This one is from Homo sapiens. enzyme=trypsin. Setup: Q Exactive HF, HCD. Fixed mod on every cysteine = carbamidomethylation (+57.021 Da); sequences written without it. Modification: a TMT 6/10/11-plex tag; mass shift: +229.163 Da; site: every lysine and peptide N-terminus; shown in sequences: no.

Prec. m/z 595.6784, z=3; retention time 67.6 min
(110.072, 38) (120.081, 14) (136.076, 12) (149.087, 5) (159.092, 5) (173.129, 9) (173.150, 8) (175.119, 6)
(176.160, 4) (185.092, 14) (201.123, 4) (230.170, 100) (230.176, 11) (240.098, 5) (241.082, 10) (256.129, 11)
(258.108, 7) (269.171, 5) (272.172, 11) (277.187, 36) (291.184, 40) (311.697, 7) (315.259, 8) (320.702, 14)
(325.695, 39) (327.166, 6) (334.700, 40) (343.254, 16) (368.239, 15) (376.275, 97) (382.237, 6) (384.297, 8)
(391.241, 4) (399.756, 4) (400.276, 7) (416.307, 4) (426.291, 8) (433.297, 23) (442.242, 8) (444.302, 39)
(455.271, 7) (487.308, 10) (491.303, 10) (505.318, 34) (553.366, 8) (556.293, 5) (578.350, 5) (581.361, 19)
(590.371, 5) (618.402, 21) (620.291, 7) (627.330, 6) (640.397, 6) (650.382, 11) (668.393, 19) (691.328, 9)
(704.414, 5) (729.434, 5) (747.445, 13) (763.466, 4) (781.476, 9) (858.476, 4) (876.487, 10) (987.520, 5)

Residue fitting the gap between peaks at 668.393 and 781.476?
Measured gap 113.083 versus residue mass 113.084: a match to leucine or isoleucine (L/I).

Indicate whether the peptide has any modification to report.
No, none.

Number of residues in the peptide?
The peptide is 11 residues long.

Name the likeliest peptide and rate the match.
LTHSLQEELEK, 99%

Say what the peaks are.
m/z 110.072: immonium H
m/z 173.129: internal-SL-28
m/z 201.123: internal-SL
m/z 230.170: tag ion
m/z 240.098: internal-QE-18
m/z 258.108: internal-QE
m/z 291.184: b3^2+
m/z 315.259: a1
m/z 325.695: b4-18^2+
m/z 334.700: b4^2+
m/z 343.254: b1
m/z 376.275: y1
m/z 382.237: b5-18^2+
m/z 391.241: b5^2+
m/z 416.307: a2
m/z 426.291: b2-18
m/z 444.302: b2
m/z 455.271: b6^2+
m/z 487.308: y2-18
m/z 505.318: y2
m/z 553.366: a3
m/z 581.361: b3
m/z 618.402: y3
m/z 640.397: a4
m/z 650.382: b4-18
m/z 668.393: b4
m/z 729.434: y4-18
m/z 747.445: y4
m/z 763.466: b5-18
m/z 781.476: b5
m/z 858.476: y5-18
m/z 876.487: y5
m/z 987.520: y6-17

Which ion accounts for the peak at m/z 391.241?
At m/z 391.241: b5^2+, corresponding to the first 5 residues (LTHSL), charge 2+.

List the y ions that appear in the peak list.
y1, y2, y3, y4 and y5.